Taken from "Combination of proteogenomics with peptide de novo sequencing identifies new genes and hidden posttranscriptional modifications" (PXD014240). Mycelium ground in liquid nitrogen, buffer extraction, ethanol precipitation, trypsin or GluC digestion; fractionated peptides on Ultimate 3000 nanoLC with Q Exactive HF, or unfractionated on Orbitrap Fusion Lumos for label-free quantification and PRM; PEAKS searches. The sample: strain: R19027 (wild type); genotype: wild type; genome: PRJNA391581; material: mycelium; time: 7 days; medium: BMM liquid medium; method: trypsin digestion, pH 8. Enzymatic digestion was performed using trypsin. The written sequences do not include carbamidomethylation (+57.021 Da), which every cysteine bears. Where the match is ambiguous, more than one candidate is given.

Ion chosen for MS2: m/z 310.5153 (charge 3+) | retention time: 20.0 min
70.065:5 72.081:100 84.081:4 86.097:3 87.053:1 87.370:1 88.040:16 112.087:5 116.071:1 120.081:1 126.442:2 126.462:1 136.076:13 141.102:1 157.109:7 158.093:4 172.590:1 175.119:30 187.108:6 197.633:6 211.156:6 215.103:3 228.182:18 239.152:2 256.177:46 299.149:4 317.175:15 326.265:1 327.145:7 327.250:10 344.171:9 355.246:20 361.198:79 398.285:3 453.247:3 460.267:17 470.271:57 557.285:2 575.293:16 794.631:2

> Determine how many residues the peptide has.
Length: 7 residues.

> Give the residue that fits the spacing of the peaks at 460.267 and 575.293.
That is a gap of 115.026, so it matches aspartate (D) (residue mass 115.027).

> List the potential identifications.
RVVDVWR
Conf.: 0.99
Close rivals: none in contention

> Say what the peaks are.
175.119 [y1], 361.198 [y2], 460.267 [y3], 575.293 [y4], 256.177 [b2], 355.246 [b3], 470.271 [b4], 157.109 [y1-18], 158.093 [y1-17], 344.171 [y2-17], 172.590 [y2-17^2], 557.285 [y4-18], 239.152 [b2-17], 453.247 [b4-17], 228.182 [a2], 327.250 [a3], 187.108 [int. VD-28], 215.103 [int. VD], 72.081 [immonium V], 88.040 [immonium D], 112.087 [immonium R-17]

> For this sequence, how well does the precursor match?
Computed m/z 310.5154, giving -0.2 ppm error.

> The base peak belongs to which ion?
m/z 72.081 is identified as immonium V, representing the immonium ion of valine.